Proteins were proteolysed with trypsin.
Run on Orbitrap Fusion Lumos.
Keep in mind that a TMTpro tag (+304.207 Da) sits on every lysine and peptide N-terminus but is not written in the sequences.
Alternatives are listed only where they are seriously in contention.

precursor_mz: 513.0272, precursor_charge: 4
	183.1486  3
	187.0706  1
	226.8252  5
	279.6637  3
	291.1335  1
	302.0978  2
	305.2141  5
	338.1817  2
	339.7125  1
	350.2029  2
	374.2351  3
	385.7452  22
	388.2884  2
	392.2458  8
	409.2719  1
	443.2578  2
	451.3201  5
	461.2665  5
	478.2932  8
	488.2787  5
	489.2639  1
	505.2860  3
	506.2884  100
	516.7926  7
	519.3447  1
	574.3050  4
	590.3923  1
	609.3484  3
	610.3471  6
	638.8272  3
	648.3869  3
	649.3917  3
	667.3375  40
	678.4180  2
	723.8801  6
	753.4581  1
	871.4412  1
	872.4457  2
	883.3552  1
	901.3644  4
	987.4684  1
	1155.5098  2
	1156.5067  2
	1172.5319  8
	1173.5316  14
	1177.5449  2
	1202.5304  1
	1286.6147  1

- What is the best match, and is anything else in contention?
  SNPLGEDFDYRK
Confidence: 0.99
Other contenders: n/a

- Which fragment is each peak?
  187.0706 = GE internal, 302.0978 = GED internal, 305.2141 = tag ion, 385.7452 = y3^2+, 392.2458 = b1, 443.2578 = y4^2+, 451.3201 = y1, 478.2932 = a2, 488.2787 = b2-H2O, 489.2639 = b2-NH3, 506.2884 = b2, 516.7926 = y5^2+, 574.3050 = y6^2+, 590.3923 = y2-NH3, 638.8272 = y7^2+, 667.3375 = y8^2+, 723.8801 = y9^2+, 753.4581 = y3-NH3

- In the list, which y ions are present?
  y1, y3, y4, y5, y6, y7, y8 and y9.

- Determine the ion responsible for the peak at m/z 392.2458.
  Peak at m/z 392.2458, assigned b1: the first residue (S), charge 1+.

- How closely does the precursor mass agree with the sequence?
  By calculation the m/z is 513.0279, which means an error of -1.3 ppm.

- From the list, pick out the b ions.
  b1 and b2.